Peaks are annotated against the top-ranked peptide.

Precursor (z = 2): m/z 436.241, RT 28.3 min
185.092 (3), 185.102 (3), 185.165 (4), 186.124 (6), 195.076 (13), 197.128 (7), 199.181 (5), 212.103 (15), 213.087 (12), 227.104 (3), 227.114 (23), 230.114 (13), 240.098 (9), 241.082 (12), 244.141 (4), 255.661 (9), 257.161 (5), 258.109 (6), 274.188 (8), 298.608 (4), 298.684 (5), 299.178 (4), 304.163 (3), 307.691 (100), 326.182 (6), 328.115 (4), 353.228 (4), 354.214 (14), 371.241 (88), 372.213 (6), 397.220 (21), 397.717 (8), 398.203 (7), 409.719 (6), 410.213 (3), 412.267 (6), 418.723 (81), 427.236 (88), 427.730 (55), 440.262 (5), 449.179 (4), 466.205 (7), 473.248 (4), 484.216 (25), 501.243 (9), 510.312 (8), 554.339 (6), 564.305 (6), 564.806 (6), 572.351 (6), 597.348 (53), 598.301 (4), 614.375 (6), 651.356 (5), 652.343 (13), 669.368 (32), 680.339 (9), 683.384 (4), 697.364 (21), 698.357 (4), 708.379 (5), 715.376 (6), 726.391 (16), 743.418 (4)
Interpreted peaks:
y2: 274.188
y3: 371.241
y5: 614.375
y5^2: 307.691
y6: 743.418
y6^2: 372.213
b2: 258.109
b4: 501.243
b5: 598.301
b6: 697.364
y2-17: 257.161
y3-18: 353.228
y3-17: 354.214
y4-17: 510.312
y4-17^2: 255.661
y5-17: 597.348
y5-18^2: 298.684
y5-17^2: 299.178
y6-17: 726.391
b2-18: 240.098
b2-17: 241.082
b3-17: 328.115
b4-17: 484.216
b6-17: 680.339
a2: 230.114
a4: 473.248
a6: 669.368
precursor-18^2: 427.236
precursor-17^2: 427.730
int. PV: 197.128
int. SR: 244.141
int. SRPV: 440.262
Sequence: QESRPVR (95%)
Mods: none
Elemental formula: C35H62N14O12
Bond coverage: 5 of 6
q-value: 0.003
Protein match: Periplasmic heavy metal sensor (CT1309, Q8KCV1)
Species: Chlorobaculum tepidum

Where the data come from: Organism(s): Chlorobaculum tepidum TLS. Sample details: material: extracellular sulfur globules; time: 40 hours post incubation. The digest was prepared with trypsin. Fragmentation used: HCD.